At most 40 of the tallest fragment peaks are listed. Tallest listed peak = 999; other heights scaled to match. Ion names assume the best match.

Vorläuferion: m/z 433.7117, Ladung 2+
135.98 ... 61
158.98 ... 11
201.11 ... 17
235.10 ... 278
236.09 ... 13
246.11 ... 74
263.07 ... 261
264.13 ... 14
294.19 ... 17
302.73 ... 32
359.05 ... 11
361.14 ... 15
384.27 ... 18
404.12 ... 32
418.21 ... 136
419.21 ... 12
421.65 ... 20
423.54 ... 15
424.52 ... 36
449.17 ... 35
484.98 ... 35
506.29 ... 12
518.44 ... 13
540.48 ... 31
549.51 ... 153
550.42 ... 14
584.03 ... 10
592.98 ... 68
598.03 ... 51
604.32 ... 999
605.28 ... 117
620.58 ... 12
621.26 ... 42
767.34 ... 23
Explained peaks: y2 +AR 246.11; y3 +D 361.14; y4 +G 418.21; y5 +W 604.32; y5++ 302.73; y6 +Y 767.34; b2 +VY 263.07; b3 +W 449.17; b5 +GD 621.26; a2 235.10; immonium Y 135.98; y4 isotope 419.21; y5 isotope 605.28
Candidate peptides:
* VYWGDAR - 0.99
PTMs: none
Elemental formula: C40H55N11O11
Monoisotopic mass: 865.4083 Da
Precursor mass error: +0.7 ppm
Backbone bonds with an ion: 5 of 6
Neutral mass: 865.409 Da
Order taken from the database: A6-R7

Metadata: Sample source (organism): Lathyrus oleraceus. Conditions of this sample: strain: k-3358 (low responsive); material: root; treatment: non-inoculated control; time: 4 weeks growth; medium: non-sterile soil. Proteins were subjected to digestion with trypsin. The fragmentation method was CID, and the measurements were made on LTQ Orbitrap. MS2 resolution: low (0.5 m/z tolerance).